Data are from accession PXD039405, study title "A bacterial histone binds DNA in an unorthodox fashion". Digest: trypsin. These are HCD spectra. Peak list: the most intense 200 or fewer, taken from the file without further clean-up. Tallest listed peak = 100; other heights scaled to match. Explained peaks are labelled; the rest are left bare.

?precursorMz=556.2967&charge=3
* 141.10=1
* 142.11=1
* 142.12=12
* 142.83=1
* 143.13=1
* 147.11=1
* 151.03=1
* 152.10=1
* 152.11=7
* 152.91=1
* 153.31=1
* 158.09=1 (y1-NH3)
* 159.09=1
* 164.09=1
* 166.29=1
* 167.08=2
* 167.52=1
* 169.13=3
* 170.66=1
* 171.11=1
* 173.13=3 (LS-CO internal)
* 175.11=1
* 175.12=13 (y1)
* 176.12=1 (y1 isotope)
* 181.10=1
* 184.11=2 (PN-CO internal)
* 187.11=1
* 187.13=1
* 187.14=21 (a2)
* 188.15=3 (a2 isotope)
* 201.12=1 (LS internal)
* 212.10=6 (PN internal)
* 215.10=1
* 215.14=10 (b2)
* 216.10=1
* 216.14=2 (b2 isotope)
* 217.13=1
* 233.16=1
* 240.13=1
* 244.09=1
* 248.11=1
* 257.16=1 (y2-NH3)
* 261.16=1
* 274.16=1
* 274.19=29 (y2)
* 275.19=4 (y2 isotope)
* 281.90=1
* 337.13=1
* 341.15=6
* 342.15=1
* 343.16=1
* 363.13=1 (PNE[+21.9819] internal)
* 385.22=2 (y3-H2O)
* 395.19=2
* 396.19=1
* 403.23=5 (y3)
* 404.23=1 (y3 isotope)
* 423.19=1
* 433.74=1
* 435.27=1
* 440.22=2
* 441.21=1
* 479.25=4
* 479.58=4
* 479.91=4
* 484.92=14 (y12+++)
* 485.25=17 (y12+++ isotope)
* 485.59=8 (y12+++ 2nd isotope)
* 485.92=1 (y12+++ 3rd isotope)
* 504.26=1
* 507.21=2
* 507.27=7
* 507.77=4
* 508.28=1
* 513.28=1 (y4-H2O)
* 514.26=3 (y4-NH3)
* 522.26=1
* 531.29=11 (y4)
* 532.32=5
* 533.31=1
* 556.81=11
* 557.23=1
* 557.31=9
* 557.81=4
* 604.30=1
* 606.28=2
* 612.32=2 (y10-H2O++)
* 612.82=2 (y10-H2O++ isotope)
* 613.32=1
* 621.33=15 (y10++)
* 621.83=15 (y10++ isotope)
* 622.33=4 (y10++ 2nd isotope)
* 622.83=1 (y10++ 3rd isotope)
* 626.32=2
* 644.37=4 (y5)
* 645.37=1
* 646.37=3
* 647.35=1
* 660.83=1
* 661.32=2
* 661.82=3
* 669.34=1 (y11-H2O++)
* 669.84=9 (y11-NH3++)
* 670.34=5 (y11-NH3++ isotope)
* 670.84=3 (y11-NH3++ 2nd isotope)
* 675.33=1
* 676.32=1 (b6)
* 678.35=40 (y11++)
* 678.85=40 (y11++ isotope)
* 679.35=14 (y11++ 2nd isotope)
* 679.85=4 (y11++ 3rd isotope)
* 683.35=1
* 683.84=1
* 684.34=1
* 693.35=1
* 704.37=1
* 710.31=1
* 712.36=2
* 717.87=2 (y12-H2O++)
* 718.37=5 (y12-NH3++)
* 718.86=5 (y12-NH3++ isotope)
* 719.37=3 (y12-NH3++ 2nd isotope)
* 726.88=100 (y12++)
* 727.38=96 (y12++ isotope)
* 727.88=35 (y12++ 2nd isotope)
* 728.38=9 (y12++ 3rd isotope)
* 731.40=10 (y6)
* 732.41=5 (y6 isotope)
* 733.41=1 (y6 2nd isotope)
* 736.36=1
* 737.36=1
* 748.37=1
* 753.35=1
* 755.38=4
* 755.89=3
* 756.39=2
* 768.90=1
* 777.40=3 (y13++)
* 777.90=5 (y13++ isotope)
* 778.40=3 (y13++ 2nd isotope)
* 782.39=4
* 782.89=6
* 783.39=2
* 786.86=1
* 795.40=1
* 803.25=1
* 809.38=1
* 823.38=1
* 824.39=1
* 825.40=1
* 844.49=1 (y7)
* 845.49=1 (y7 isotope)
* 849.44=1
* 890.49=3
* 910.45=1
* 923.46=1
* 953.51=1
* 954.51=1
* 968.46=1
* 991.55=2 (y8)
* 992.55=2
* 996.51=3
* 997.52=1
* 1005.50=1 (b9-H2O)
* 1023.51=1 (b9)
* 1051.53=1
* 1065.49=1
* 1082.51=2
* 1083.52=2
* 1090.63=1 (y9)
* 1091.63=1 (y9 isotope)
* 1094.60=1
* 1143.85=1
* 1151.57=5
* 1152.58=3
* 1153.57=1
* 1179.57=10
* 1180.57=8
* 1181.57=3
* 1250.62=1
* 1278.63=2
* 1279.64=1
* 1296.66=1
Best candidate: LTPNEVFLSIQEVR + a sodium ion in place of a proton (+21.982 Da) (site open)
Match probability: 0.90
Not ruled out: none found
Source protein: Small ribosomal subunit protein uS3 (rpsC, Q6MJ20) | Position in protein: 94-107